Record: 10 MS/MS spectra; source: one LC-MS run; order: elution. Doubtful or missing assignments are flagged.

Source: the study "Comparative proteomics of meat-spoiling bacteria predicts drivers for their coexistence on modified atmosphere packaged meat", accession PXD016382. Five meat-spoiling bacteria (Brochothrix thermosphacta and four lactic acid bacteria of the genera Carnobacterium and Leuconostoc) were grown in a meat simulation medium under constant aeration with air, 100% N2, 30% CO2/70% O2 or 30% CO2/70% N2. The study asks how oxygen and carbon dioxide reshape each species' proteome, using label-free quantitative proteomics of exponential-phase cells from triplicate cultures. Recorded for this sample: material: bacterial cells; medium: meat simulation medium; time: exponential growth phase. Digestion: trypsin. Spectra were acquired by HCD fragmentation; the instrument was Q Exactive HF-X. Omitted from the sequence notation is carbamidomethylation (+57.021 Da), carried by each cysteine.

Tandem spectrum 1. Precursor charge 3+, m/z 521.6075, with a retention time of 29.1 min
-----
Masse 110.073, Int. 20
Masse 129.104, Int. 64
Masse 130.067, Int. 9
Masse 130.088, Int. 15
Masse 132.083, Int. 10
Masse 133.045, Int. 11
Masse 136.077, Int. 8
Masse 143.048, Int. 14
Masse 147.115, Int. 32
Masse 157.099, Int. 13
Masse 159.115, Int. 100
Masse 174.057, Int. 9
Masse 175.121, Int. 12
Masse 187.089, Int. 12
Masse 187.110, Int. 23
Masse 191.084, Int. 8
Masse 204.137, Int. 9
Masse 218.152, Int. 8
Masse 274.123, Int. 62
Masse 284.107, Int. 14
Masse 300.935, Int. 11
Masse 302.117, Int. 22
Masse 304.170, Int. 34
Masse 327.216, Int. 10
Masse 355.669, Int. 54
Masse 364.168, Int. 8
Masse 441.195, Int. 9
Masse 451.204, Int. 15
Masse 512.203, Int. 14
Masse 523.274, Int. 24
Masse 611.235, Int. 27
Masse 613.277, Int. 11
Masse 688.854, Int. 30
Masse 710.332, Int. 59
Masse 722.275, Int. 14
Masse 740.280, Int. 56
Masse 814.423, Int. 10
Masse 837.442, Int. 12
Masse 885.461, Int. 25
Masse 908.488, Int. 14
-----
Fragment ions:
  147.115 y1 +K
  218.152 y2 +A
  837.442 y8
  908.488 y9 +A
  523.274 y10^2 +H
  688.854 y13^2 +MTV
  187.110 b2 +SV
  129.104 y1-H2O
  130.088 y1-NH3
  159.115 a2
  110.073 imm H
Call: SVMTVHASTTTTQAK
ID confidence: strong, 90%
Matched intensity: 37%
Bond coverage: 6 of 14
Neutral mass: 1561.801 Da
Order taken from the database: S1-V2, M3-V5, S8-Q13
Looks chimeric with: DWECSCGK (2+, m/z 521.20): y2 204.137, b2 302.117, y3 364.168, y4 451.204, y5 611.235, y6 740.280

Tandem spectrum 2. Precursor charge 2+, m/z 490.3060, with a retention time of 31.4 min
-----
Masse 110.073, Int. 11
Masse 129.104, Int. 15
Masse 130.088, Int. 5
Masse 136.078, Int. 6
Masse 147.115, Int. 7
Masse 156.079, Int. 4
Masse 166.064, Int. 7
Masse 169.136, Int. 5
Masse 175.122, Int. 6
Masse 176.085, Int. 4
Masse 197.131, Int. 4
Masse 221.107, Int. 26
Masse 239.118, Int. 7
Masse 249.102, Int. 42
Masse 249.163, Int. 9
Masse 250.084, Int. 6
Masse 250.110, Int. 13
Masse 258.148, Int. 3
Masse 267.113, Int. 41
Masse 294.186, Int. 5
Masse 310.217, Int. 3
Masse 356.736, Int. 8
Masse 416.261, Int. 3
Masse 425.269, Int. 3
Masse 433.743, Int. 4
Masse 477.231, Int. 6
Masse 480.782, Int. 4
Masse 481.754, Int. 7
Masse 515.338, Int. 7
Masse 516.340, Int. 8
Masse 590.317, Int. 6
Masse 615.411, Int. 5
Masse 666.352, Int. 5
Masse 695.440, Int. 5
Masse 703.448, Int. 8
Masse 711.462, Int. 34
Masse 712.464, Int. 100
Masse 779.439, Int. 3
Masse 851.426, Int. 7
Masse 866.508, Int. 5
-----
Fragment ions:
  147.115 y1 +K
  703.448 y6
  866.508 y7 +Y
  130.088 y1-NH3
  249.163 a2
  136.078 imm Y
Call: IYSEVLKK
ID confidence: strong, 90%
Matched intensity: 9%
Bond coverage: 3 of 7
Neutral mass: 978.597 Da
Order taken from the database: S3-K7

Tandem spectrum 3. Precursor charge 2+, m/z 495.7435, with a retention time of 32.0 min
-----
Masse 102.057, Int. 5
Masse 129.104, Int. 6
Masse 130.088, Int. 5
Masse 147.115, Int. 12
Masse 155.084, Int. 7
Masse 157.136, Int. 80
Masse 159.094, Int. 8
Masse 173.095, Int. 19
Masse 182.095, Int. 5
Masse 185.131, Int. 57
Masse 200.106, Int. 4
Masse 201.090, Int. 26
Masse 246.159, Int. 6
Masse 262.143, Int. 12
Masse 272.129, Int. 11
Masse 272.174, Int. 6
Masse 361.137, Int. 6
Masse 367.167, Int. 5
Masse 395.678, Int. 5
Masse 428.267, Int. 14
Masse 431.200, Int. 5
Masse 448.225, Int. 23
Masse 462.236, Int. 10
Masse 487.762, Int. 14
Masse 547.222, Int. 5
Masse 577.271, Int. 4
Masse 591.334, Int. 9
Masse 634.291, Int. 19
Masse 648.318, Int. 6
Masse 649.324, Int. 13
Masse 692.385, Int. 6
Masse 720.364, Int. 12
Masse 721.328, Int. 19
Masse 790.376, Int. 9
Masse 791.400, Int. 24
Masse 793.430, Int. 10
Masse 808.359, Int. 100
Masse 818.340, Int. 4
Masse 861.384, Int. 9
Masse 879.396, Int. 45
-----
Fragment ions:
  246.159 y2 +AR
  462.236 y4 +SE
  648.318 y5 +W
  201.090 b2 +AE
  272.129 b3 +A
  173.095 a2
  102.057 imm E
  159.094 imm W
Call: AEAAWSEAR
ID confidence: strong, 90%
Matched intensity: 14%
Bond coverage: 5 of 8
Neutral mass: 989.472 Da
Order taken from the database: A1-E2, S6-E7, A8-R9

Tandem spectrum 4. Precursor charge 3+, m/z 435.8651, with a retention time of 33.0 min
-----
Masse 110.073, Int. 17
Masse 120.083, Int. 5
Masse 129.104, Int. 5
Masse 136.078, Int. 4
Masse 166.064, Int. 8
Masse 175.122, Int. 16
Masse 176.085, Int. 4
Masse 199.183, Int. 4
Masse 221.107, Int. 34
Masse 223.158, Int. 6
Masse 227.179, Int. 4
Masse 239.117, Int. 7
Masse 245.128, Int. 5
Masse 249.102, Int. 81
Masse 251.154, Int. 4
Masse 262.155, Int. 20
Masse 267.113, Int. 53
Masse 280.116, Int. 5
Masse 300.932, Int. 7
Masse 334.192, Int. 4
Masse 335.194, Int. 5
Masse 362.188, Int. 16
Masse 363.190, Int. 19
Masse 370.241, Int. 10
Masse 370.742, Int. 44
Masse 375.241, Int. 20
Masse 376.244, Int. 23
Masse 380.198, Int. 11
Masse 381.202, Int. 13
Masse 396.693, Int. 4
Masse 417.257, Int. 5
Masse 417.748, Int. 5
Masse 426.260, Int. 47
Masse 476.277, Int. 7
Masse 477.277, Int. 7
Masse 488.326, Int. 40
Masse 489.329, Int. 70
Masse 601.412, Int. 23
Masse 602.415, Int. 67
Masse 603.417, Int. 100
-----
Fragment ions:
  280.116 a2
  120.083 imm F
Call: CFATECDFKK
ID confidence: weak, 60%
Neutral mass: 1304.573 Da

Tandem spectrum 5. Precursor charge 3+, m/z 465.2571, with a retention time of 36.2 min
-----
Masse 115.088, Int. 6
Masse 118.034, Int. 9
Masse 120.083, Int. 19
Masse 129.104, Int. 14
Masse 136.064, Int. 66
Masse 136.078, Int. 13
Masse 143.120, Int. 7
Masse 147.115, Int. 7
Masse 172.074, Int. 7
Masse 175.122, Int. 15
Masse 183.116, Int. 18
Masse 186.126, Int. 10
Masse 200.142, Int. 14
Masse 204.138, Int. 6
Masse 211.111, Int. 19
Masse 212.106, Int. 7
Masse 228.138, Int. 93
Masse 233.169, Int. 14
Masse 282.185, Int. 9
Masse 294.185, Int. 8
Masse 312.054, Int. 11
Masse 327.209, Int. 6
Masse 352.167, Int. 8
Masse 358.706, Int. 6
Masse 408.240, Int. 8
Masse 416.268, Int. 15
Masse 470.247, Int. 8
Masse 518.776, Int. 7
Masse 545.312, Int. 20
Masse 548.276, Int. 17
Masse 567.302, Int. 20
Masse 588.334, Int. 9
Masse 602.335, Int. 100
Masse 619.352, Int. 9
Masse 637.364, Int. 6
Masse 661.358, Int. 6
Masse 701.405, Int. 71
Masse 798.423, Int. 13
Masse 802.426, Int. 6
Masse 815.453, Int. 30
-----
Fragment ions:
  175.122 y1 +R
  802.426 y8
  470.247 y9^2 +H
  518.776 y10^2 +P
  567.302 y11^2 +P
  233.169 a2
  120.083 imm F
Call: LFPPHNINGTAGR
ID confidence: strong, 90%
Other candidates: AKYEQLLSEQGK (very weak, 5%)
The evidence is split between these peptides.
Matched intensity: 12%
Bond coverage: 5 of 12
Neutral mass: 1392.749 Da
Order taken from the database: L1-F2, N6-G12
Looks chimeric with: LNVGEQIR (2+, m/z 464.77): b2 228.138, b3 327.209, y3 416.268, y4 545.312, y5 602.335, y6 701.405, y7 815.453

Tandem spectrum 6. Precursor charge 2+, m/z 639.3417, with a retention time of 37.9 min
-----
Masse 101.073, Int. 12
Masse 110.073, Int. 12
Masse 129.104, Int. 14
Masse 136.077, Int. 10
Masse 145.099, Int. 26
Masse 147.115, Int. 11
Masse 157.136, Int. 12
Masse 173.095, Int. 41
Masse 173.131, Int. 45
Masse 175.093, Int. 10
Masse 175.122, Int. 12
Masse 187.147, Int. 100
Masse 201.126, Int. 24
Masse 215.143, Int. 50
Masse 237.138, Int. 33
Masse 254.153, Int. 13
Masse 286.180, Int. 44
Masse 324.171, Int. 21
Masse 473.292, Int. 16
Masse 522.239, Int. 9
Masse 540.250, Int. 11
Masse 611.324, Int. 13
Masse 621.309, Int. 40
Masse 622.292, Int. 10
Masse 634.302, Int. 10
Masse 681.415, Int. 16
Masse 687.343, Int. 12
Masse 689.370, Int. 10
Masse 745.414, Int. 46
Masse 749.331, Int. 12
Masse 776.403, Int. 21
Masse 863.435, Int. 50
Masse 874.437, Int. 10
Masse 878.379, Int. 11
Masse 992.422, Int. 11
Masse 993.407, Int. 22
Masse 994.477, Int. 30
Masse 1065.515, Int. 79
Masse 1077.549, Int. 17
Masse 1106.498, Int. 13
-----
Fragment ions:
  175.122 y1 +R
  745.414 y6
  1077.549 y10
  201.126 b2 +SL
  173.131 a2
Call: SLGSSTPINM[Oxidation]VR
ID confidence: strong, 90%
Matched intensity: 15%
Bond coverage: 3 of 11
Neutral mass: 1276.669 Da
Order taken from the database: S1-L2, G3-T6, P7-V11

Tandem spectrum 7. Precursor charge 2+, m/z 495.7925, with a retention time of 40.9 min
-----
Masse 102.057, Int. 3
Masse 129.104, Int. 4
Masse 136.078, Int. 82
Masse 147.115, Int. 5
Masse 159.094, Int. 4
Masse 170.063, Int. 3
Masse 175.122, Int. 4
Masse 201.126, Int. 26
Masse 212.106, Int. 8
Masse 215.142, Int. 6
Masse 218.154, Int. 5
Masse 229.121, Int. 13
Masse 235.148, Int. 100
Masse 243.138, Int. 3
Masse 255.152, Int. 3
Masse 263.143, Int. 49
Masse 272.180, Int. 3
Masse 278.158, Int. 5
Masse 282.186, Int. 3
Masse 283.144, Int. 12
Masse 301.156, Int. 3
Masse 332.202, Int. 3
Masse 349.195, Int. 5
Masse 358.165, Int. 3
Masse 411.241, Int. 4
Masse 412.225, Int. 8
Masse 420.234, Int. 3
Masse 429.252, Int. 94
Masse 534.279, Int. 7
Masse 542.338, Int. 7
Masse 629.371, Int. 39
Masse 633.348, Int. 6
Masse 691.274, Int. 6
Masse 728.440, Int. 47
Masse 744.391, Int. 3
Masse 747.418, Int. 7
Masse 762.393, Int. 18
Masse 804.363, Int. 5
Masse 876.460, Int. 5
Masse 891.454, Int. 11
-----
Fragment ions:
  147.115 y1 +K
  218.154 y2 +A
  429.252 y4 +PN
  542.338 y5 +I
  629.371 y6 +S
  728.440 y7 +V
  263.143 b2 +VY
  129.104 y1-H2O
  201.126 y2-NH3
  411.241 y4-H2O
  412.225 y4-NH3
  235.148 a2
  212.106 int. PN
  283.144 int. PNA
  136.078 imm Y
Call: VYVSIPNAK
ID confidence: very strong, 99%
Matched intensity: 78%
Bond coverage: 6 of 8
Neutral mass: 989.570 Da
Order taken from the database: V1-Y2, P6-N7

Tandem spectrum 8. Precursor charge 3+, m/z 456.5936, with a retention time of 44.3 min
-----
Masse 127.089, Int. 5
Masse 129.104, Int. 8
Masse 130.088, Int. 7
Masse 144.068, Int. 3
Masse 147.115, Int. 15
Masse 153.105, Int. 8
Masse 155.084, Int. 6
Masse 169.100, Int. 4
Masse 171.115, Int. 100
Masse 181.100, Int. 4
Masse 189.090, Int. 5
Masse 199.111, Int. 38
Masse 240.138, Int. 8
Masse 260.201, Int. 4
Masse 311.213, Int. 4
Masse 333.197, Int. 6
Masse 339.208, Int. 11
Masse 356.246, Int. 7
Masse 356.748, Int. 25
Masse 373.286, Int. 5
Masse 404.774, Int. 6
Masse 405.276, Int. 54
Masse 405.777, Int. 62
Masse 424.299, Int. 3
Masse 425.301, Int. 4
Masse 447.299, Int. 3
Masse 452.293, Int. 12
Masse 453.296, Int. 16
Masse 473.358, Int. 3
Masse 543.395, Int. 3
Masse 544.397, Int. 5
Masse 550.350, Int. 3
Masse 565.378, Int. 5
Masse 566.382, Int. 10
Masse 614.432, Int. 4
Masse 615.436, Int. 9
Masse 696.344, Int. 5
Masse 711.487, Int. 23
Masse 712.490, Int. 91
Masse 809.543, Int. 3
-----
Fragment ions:
  147.115 y1 +K
  130.088 y1-NH3
  129.104 a2
Call: VGWTHLAVNVGSK
ID confidence: weak, 60%
Neutral mass: 1366.759 Da

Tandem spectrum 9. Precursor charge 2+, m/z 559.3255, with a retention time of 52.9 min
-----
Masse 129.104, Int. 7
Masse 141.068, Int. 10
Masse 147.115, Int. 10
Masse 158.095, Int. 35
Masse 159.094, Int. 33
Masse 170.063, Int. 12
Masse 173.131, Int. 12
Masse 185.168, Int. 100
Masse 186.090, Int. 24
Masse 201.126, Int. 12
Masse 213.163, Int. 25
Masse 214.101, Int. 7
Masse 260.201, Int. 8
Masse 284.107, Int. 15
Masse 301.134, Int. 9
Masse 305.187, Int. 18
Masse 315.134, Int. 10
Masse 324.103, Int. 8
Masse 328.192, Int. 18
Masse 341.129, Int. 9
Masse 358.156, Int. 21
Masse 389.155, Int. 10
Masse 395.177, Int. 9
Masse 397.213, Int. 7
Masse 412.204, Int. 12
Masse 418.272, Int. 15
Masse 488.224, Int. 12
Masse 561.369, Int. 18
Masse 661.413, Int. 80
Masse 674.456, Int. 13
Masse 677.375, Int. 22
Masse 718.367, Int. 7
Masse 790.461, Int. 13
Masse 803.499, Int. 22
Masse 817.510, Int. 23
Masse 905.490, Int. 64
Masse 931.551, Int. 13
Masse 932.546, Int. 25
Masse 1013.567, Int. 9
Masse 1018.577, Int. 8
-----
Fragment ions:
  147.115 y1 +K
  305.187 y3 +TG
  418.272 y4 +L
  677.375 y6 +CV
  790.461 y7 +I
  905.490 y8 +D
  1018.577 y9 +I
  213.163 b2 +VI
  328.192 b3 +D
  129.104 y1-H2O
  185.168 a2
  389.155 int. DIC
  488.224 int. DICV
Call: VIDICVLTGK
ID confidence: very strong, 99%
Matched intensity: 41%
Bond coverage: 7 of 9
Neutral mass: 1116.636 Da
Order taken from the database: C5-V6, T8-G9
Looks chimeric with: WNGVPIYIR (2+, m/z 559.32): b2 301.134, b3 358.156, y5 661.413, y7 817.510, y8 931.551

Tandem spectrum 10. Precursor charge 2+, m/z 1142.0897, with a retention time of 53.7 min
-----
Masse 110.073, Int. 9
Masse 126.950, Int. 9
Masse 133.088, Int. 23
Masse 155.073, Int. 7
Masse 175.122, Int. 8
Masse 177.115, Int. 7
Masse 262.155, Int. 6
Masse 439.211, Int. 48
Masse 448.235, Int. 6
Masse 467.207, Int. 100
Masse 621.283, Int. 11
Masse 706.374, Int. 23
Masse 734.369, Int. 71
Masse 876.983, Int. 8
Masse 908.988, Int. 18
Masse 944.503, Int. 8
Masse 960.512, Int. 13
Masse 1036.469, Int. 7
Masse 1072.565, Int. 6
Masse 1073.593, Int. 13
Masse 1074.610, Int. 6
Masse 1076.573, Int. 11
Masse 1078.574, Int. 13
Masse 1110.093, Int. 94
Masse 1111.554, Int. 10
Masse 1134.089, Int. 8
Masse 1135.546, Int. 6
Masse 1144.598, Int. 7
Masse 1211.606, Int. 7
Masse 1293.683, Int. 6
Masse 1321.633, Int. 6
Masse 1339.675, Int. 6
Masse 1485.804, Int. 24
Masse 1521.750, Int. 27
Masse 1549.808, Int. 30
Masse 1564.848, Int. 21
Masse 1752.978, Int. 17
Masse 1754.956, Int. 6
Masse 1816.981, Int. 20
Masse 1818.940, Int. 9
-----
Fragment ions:
  175.122 y1 +R
  262.155 y2 +S
  448.235 y3 +W
  1211.606 y10
  1339.675 y12 +GA
  1549.808 y14 +PL
  1816.981 y17 +PGL
  908.988 y17^2
  467.207 b5
  621.283 b7 +PG
  734.369 b8 +L
  944.503 b10 +PL
  1072.565 b12 +GA
  1076.573 y9-CH4SO
  1485.804 y14-CH4SO
  1752.978 y17-CH4SO
  876.983 y17-CH4SO^2
  439.211 a5
  706.374 a8
  1110.093 precursor-CH4SO^2
  110.073 imm H
Call: ANSGHPGLPLGAAPM[Oxidation]AYTLWSR
ID confidence: strong, 90%
Matched intensity: 72%
Bond coverage: 8 of 21
Neutral mass: 2282.165 Da
Order taken from the database: A1-H5, P6-G7, P9-L10, G11-A12, A13-L19